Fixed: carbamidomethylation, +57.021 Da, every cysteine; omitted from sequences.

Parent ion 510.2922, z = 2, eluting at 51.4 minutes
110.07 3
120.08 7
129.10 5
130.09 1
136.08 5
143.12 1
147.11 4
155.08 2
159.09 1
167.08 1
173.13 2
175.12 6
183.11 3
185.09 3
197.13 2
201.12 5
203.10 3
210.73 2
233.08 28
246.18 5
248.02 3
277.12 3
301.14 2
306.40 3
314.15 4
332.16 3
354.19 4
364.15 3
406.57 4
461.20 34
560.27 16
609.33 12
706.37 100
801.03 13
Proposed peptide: LSIPSFEVK (0.99)
Modified residues: none
Chemical formula: C48H78N10O14
Monoisotopic mass: 1018.5699 Da
Precursor error: -0.0 ppm
Explained intensity: 72%
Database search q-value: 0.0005
Protein: Putative ABC transporter (CrMRP2, Q50JT7)
Position in protein: 438-446
Protein's organism: Chlamydomonas reinhardtii
Assignments: F immonium (120.08), y1-H2O (129.10), y1-NH3 (130.09), y1 (147.11), PS-H2O internal (167.08), a2 (173.13), b2-H2O (183.11), PS internal (185.09), b2 (201.12), y2 (246.18), FE internal (277.12), PSF-H2O internal (314.15), PSF internal (332.16), SFE internal (364.15), PSFE internal (461.20), PSFEV internal (560.27), y5 (609.33), y6 (706.37)

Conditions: The specimen is from Chlamydomonas reinhardtii. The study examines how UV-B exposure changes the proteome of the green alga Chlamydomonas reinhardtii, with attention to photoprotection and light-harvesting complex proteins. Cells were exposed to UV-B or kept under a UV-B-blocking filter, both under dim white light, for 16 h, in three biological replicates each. Sample details: material: cells, membrane-enriched pellet; treatment: UV-B; time: 16 h; medium: High Salt Medium. Enzymatic digestion was performed using trypsin. Spectra from Q Exactive HF.